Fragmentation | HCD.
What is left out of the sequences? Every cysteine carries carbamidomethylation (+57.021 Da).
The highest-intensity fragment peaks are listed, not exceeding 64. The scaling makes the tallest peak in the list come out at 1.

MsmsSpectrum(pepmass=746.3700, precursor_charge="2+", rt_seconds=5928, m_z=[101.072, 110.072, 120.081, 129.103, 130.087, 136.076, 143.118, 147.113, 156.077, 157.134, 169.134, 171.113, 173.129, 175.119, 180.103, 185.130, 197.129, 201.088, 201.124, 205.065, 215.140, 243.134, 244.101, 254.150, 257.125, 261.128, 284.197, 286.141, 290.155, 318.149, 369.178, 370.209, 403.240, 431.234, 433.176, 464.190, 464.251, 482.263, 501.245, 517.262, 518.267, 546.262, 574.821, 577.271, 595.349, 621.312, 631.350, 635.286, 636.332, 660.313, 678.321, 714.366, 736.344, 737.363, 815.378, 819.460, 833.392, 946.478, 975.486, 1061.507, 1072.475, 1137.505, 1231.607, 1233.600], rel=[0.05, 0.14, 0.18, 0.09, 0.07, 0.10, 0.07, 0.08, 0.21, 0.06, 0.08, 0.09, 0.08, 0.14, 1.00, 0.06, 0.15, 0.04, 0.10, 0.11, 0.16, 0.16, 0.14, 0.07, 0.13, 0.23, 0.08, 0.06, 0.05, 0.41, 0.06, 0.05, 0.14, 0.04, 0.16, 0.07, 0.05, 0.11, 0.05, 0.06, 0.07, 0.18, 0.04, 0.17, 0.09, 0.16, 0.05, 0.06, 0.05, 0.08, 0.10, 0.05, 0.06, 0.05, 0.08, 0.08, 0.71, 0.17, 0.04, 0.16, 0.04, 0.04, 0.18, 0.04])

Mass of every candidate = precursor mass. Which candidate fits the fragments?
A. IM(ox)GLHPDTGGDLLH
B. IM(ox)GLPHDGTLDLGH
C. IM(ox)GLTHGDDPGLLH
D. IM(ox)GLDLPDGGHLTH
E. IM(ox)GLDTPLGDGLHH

Final answer: D, IM(ox)GLDLPDGGHLTH. The matched b and y ions number 6 for A, 6 for B, 6 for C, 13 for D and 9 for E.

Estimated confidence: near certain, 99%
Peaks accounted for: 110.072 immonium H, 156.077 y_1, 197.129 b_2-CH4SO, 254.150 b_3-CH4SO, 257.125 y_2, 261.128 b_2, 286.141 internal GLD, 290.155 a_3, 318.149 b_3, 370.209 y_3, 403.240 a_4, 431.234 b_4, 433.176 internal M(ox)GLD, 464.190 internal PDGGH, 482.263 b_5-CH4SO, 518.267 a_5, 546.262 b_5, 577.271 internal PDGGHL, 595.349 b_6-CH4SO, 621.312 y_6, 714.366 prec-CH4SO^2, 736.344 y_7, 737.363 prec-H2O^2, 815.378 y_8-H2O, 833.392 y_8, 946.478 y_9, 1061.507 y_10, 1231.607 y_12